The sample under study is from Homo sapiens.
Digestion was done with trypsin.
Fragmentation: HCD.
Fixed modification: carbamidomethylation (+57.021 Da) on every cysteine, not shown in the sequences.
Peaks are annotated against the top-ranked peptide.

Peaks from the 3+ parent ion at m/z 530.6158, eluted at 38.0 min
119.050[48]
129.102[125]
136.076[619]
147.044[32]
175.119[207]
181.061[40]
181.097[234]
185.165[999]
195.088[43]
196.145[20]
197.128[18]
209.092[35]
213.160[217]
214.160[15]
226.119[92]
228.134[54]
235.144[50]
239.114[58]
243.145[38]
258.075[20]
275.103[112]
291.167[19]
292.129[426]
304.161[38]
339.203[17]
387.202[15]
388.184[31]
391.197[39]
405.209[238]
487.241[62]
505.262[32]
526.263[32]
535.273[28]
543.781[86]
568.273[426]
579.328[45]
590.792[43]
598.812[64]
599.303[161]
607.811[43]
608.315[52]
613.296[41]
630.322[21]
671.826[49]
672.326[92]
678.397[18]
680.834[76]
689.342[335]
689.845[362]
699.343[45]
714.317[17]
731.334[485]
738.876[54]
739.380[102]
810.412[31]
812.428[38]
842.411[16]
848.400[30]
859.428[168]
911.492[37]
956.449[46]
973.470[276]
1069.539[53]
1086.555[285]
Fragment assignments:
mz,ion
175.119,y1
304.161,y2
405.209,y3
568.273,y4
731.334,y5
859.428,y6
973.470,y7
487.241,y7^2
1086.555,y8
543.781,y8^2
607.811,y9^2
689.342,y10^2
738.876,y11^2
213.160,b2
387.202,y3-H2O
388.184,y3-NH3
842.411,y6-NH3
956.449,y7-NH3
1069.539,y8-NH3
535.273,y8-NH3^2
599.303,y9-NH3^2
680.834,y10-NH3^2
185.165,a2
228.134,LN internal
243.145,NK internal
292.129,YQ internal
391.197,VYQ internal
136.076,Imm-Y
608.315,y9^2+i
689.845,y10^2+i
Proposed peptide: LVYQLNKYYTER
ID confidence: 99%
Chemical formula: C74H112N18O21
Calculated mass: 1588.8249 Da
Error: +0.4 ppm
Matched intensity: 78%
Backbone bonds with an ion: 11 of 11